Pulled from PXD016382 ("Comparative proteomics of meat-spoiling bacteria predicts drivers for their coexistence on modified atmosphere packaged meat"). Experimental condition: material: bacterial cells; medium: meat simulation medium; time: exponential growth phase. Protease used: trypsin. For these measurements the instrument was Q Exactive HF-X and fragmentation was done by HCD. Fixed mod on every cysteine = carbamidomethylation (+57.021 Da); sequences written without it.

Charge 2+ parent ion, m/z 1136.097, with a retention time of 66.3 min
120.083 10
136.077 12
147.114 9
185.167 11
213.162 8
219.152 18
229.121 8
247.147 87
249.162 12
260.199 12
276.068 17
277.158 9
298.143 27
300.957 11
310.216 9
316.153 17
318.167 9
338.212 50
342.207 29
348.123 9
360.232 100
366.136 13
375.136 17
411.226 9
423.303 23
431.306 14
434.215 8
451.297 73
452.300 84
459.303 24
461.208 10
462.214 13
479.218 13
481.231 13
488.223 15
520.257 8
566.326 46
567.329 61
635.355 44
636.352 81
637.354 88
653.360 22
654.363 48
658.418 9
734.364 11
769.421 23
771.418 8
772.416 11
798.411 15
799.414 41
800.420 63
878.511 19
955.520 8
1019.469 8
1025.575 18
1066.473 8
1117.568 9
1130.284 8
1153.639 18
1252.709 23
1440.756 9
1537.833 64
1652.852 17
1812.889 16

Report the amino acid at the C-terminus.
That is lysine (K).

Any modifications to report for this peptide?
No.

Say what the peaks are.
y1 +K (147.114) | y2 +I (260.199) | y6 (658.418) | y8 +GY (878.511) | y9 +F (1025.575) | y10 +Q (1153.639) | y11 +V (1252.709) | y13 +GM (1440.756) | y14 +P (1537.833) | y14++ (769.421) | y15 +D (1652.852) | y16 +C (1812.889) | b2 +VF (247.147) | b3 +L (360.232) | b4 +V (459.303) | b6 +CD (734.364) | b9 +PGM (1019.469) | a2 (219.152) | a4 (431.306) | internal VCD (375.136) | internal LVCD (488.223) | immonium F (120.083) | immonium Y (136.077)

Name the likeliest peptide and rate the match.
1. VFLVCDPGMVQFGYADLVIK | 0.99